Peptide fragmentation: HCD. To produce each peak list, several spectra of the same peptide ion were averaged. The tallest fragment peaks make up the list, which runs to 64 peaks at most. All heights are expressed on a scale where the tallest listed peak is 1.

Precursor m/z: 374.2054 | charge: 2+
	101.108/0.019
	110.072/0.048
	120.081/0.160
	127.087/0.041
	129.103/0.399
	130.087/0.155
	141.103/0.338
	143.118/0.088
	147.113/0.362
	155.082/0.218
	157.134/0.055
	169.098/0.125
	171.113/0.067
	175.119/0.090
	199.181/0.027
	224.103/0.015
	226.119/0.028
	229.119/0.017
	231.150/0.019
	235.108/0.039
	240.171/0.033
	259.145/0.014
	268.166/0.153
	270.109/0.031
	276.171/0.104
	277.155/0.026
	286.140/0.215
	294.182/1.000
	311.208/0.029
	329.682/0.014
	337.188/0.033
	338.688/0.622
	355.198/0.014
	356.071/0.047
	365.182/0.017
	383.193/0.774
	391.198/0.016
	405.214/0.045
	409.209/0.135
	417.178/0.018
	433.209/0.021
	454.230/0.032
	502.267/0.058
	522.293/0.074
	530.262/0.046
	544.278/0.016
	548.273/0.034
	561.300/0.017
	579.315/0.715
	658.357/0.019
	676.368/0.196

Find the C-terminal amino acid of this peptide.
K, that is, lysine.

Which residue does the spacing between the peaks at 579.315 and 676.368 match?
It works out to 97.053, which fits proline (P) (residue mass 97.053).

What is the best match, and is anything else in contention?
APGLDFK
Probability correct: 99%

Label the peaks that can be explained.
294.182 -> y2+; 383.193 -> internal PGLD; 579.315 -> y5+; 338.688 -> y6++; 129.103 -> y1-H2O+; 147.113 -> y1+; 141.103 -> a2+; 155.082 -> internal PG; 286.140 -> internal GLD; 676.368 -> y6+; 120.081 -> immonium F; 130.087 -> y1-NH3+; 268.166 -> internal PGL; 409.209 -> y3+; 169.098 -> b2+; 276.171 -> y2-H2O+; 143.118 -> internal GL-CO; 522.293 -> y4+; 171.113 -> internal GL; 530.262 -> internal PGLDF; 127.087 -> internal PG-CO; 454.230 -> b5+; 226.119 -> b3+; 277.155 -> y2-NH3+; 433.209 -> internal GLDF; 101.108 -> immonium K; 658.357 -> y6-H2O+; 229.119 -> internal LD; 561.300 -> y5-H2O+; 391.198 -> y3-H2O+; 329.682 -> y6-H2O++

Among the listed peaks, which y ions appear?
y1, y2, y3, y4, y5 and y6.

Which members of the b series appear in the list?
b2, b3 and b5.